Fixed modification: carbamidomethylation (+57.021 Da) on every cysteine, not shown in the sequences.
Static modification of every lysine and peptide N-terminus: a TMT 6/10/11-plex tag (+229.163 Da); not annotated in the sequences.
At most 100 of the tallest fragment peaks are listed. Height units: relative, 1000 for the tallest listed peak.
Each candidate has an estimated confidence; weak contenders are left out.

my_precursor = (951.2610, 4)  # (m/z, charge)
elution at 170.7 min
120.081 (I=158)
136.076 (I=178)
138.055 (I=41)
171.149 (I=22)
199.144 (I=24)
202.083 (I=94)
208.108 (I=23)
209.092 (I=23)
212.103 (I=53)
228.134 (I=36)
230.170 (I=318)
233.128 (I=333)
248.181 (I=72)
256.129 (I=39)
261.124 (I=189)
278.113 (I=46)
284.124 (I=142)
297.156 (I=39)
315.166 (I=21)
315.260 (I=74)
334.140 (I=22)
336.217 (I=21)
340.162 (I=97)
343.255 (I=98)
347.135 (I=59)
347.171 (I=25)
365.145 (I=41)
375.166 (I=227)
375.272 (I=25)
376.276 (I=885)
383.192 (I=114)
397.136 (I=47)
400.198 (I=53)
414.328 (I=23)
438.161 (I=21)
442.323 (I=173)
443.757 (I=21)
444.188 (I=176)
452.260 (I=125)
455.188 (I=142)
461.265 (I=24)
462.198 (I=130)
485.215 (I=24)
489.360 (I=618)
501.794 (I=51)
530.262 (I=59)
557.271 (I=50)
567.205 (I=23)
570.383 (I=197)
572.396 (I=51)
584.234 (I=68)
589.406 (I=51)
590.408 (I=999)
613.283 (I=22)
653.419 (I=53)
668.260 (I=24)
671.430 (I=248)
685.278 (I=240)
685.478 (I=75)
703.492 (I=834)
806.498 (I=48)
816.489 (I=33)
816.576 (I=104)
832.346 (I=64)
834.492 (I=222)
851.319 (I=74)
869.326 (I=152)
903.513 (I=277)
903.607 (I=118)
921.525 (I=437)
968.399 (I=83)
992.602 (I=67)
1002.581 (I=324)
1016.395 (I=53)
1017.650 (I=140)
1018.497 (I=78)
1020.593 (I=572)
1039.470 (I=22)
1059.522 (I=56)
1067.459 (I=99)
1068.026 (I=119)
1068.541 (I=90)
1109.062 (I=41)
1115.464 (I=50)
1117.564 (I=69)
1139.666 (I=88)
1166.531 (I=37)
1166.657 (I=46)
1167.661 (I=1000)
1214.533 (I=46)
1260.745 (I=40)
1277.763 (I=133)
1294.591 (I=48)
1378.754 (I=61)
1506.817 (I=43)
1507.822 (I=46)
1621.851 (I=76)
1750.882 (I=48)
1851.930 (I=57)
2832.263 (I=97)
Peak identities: [(376.276, "y1 +K"), (489.360, "y2 +L"), (590.408, "y3 +T"), (703.492, "y4 +L"), (816.576, "y5 +L"), (903.607, "y6 +S"), (1017.650, "y7 +N"), (1277.763, "y9 +PY"), (343.255, "b1 +L"), (442.323, "b2 +V"), (570.383, "b3 +Q"), (671.430, "b4 +T"), (834.492, "b5 +Y"), (921.525, "b6 +S"), (1020.593, "b7 +V"), (1167.661, "b8 +F"), (1378.754, "b10 +PN"), (1506.817, "b11 +Q"), (1621.851, "b12 +D"), (1750.882, "b13 +E"), (572.396, "y3-H2O"), (685.478, "y4-H2O"), (1260.745, "y9-NH3"), (653.419, "b4-H2O"), (816.489, "b5-H2O"), (903.513, "b6-H2O"), (1002.581, "b7-H2O"), (315.260, "a1"), (414.328, "a2"), (806.498, "a5"), (992.602, "a7"), (1139.666, "a8"), (171.149, "int(VV-CO)"), (199.144, "int(VV)"), (202.083, "int(NS)"), (212.103, "int(PN)"), (228.134, "int(VQ)"), (233.128, "int(PY-CO)"), (261.124, "int(PY)"), (278.113, "int(YN)"), (297.156, "int(NSL-H2O)"), (315.166, "int(NSL)"), (340.162, "int(PNQ)"), (347.135, "int(YNS-H2O)"), (365.145, "int(YNS)"), (375.166, "int(PYN)"), (455.188, "int(PNQD)"), (462.198, "int(PYNS)"), (584.234, "int(PNQDE)"), (120.081, "Imm-F"), (136.076, "Imm-Y"), (230.170, "cleaved tag"), (1507.822, "b11 isotope")]
Top hit: LVQTYSVFPNQDEM(ox)SDVVVQPYNSLLTLK
Conf.: 90%
Modified residues: oxidation on M14
Elemental formula: C166[13C]8H275N37[15N]2O53S
Mass error: +5.2 ppm
Bond coverage: 20 of 28
From protein: Tubulin gamma-1 chain (TUBG1, P23258)

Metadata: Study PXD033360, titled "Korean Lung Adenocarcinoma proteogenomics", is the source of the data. Sample from Homo sapiens. Digest: trypsin. Mass spectrometer Q Exactive, fragmentation HCD.